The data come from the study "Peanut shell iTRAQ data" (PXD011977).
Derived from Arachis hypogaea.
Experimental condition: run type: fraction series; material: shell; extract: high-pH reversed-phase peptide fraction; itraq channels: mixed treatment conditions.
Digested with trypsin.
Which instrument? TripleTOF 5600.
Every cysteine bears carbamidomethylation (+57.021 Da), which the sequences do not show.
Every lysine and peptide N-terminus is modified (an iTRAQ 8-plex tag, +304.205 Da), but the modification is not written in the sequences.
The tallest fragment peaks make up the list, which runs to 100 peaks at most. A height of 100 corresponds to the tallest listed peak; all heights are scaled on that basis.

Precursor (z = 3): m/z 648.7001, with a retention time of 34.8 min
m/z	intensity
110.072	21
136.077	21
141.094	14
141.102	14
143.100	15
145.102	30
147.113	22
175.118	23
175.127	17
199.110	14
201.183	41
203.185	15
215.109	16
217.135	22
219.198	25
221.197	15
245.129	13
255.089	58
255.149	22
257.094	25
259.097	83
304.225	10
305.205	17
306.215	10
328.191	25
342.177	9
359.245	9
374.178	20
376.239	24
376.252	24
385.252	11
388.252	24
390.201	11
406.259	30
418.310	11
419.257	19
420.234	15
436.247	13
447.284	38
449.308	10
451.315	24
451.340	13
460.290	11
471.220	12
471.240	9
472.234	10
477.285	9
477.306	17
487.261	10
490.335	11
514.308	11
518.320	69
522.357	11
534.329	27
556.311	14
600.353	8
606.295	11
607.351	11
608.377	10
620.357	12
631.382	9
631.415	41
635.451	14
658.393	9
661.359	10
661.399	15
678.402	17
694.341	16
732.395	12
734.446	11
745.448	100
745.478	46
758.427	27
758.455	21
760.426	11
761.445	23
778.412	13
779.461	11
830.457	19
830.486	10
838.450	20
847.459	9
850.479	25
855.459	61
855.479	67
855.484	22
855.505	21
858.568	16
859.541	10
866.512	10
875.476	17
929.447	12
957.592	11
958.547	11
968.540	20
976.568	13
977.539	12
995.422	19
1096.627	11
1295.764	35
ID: TAGNLSQLPPFELPR
Confidence in the match: 99%
Modified residues: only the fixed ones | Precursor error: +0.1 ppm | Intensity explained: 17% | Observed mass: 1943.078 Da | Residues the ladder does not order: N4-L5, L13-P14
Explained peaks:
* 855.48 = y7
* 406.26 = b1
* 758.43 = y6
* 534.33 = b3
* 175.12 = y1
* 761.45 = b5
* 255.15 = y2-17
* 968.54 = y8
* 838.45 = y7-17
* 830.46 = b6-18
* 477.31 = b2
* 1096.63 = y9
* 385.25 = y3
* 514.31 = y4
* 449.31 = a2
* 661.36 = y5